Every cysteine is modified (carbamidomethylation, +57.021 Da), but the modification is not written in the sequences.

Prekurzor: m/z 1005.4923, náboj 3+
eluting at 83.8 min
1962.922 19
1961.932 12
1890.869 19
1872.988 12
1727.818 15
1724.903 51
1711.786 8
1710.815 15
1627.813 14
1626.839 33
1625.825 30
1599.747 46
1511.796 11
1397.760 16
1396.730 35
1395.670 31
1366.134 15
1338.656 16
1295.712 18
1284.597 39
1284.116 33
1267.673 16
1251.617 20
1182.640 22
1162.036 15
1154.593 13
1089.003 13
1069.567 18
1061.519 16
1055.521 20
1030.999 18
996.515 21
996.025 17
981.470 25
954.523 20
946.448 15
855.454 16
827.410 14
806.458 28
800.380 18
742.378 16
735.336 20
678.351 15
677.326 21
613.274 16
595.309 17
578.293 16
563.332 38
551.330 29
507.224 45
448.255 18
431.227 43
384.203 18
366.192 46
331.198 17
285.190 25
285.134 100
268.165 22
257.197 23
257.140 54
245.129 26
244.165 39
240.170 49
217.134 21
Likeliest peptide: K[+43.0058]LYPFFDVAYQGFGSGCIDKDAFGLR - 90%
Mods: carbamylation on K1; Formula: C140H200N34O39S; Error: +3.9 ppm; Share of listed intensity explained: 37%; Protein match: Aspartate aminotransferase (DPMN_173417, A0A9D4E5F0); Location: 237-262
Annotation: 257.20 a(2); 268.17 b(2)-NH3; 285.19 b(2); 431.23 b(3)-NH3; 448.26 b(3); 507.22 int PFFD; 563.33 y(5); 677.33 int PFFDVA; 678.35 y(6); 800.38 y(15)++; 806.46 y(7); 981.47 y(18)++; 1031.00 y(19)++; 1162.04 y(21)++; 1251.62 y(11); 1284.12 y(23)++; 1338.66 y(12); 1395.67 y(13); 1599.75 y(15); 1710.82 y(16)-NH3; 1727.82 y(16); 1890.87 y(17); 1961.93 y(18); 1962.92 b(17)-H2O

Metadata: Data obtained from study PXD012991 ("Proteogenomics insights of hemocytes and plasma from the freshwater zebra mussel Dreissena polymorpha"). The material is from Dreissena polymorpha. Peptides were produced with trypsin as the protease. The peptides were measured on Q Exactive.